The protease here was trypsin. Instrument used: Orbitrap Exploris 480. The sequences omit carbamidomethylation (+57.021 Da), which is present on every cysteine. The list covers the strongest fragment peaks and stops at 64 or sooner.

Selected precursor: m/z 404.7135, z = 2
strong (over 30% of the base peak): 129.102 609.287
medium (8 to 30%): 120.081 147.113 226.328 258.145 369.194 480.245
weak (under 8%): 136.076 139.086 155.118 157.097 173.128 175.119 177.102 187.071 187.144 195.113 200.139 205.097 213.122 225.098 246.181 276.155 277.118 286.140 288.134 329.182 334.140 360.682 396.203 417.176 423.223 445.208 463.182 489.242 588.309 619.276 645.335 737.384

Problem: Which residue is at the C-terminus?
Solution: That is lysine (K).

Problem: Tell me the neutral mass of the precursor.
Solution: 807.412 Da, from (m/z − 1.00728) × 2.

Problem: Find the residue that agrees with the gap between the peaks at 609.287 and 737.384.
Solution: Difference 128.097, in line with lysine (K) (residue mass 128.095).

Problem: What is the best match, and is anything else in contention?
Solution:
#1 AKADFEK (confidence 98%)

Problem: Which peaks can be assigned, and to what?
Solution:
120.081  Imm-F
129.102  y1-H2O
147.113  y1
200.139  b2
258.145  y2-H2O
276.155  y2
334.140  int ADF
360.682  y6-NH3²⁺
369.194  y6²⁺
396.203  precursor-NH3²⁺
423.223  y3
463.182  int ADFE
609.287  y5
737.384  y6

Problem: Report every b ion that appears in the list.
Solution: b2.

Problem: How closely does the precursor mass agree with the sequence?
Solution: Calculated m/z: 404.7136; error: -0.3 ppm.

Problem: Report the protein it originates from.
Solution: RCG62461 (rCG_62461, A6J6F6), residues 49 to 55.